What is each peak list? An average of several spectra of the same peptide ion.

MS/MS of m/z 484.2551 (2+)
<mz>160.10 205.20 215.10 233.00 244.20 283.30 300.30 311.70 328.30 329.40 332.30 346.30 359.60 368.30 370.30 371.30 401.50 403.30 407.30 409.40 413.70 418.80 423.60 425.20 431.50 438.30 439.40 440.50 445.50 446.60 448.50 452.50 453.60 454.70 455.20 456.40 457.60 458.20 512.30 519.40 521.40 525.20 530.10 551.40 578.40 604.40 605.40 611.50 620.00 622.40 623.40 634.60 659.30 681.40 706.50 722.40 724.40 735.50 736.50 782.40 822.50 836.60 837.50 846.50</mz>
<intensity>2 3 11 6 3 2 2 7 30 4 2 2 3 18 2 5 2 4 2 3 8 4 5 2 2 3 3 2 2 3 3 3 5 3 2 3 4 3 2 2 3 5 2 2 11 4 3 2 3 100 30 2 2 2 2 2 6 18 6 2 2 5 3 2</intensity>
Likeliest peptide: MTLPSGHPK
Estimated confidence: 99%
Modified residues: none
Chemical formula: C42H70N12O12S
Monoisotopic mass: 966.4957 Da
Intensity explained: 65%
Bonds covered: 6 of 8
Taxon: Escherichia coli
Residues the ladder does not order: G6-H7, P8-K9
Identified fragments:
a2+	205.20
b2-H2O+	215.10
b2+	233.00
y2+	244.20
b3-H2O+	328.30
b3+	346.30
y7++	368.30
y4+	438.30
y5+	525.20
y6-H2O+	604.40
y6+	622.40
y6+ isotope	623.40
b7-H2O+	706.50
b7+	724.40
y7+	735.50
y7+ isotope	736.50
y8+	836.60
y8+ isotope	837.50

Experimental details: Taxonomy: Escherichia coli. The fragmentation method was CID. Fragment tolerance: 0.5 m/z.